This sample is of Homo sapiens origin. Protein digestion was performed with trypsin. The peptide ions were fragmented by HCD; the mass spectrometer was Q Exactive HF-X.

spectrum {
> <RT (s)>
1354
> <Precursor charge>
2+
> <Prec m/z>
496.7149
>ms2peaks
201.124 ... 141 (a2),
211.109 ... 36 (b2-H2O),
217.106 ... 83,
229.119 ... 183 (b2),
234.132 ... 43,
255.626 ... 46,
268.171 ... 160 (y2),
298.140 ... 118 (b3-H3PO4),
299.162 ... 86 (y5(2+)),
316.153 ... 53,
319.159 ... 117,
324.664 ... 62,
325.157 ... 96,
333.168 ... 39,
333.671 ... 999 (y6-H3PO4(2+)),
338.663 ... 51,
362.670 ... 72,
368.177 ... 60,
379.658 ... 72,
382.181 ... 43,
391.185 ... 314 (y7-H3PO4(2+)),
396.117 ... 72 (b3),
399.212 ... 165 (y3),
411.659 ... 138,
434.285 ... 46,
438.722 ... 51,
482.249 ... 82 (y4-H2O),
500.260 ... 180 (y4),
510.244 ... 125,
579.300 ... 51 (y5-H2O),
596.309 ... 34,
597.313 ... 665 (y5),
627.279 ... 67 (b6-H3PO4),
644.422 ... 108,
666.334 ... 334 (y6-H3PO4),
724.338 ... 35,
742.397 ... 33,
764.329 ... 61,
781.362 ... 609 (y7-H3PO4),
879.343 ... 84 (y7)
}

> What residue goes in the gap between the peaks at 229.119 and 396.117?
For a gap of 166.998, the match is serine (S) with phosphorylation, with residue mass 166.998.

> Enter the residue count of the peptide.
8 residues.

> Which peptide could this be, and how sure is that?
LDS[Phospho]PTMSR[Label:13C(6)]
How sure: 0.99